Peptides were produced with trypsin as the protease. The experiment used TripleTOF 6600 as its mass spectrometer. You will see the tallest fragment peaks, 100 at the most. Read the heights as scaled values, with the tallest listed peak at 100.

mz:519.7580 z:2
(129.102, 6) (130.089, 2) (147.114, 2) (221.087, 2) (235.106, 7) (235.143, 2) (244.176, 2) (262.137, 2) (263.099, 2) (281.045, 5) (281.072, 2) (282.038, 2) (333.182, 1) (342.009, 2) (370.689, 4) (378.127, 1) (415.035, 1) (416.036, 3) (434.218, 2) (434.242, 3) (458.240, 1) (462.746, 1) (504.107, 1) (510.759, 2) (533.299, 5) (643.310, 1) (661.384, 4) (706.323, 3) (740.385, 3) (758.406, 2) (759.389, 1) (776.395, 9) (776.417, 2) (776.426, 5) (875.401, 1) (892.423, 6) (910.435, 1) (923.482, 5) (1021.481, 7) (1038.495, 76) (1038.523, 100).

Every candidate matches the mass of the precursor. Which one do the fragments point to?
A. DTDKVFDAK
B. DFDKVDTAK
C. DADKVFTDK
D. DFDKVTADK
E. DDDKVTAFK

Option D, DFDKVTADK.

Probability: 0.99
Labelled peaks:
1038.495	p
235.106	a2
892.423	b8
129.102	y1-H2O
923.482	y8
533.299	y5
661.384	y6
706.323	b6
434.218	y4
776.417	y7
263.099	b2
262.137	y2
130.089	y1-NH3
147.114	y1
510.759	p-H2O^2
758.406	y7-H2O
333.182	y3
378.127	b3
875.401	b8-NH3
759.389	b7-H2O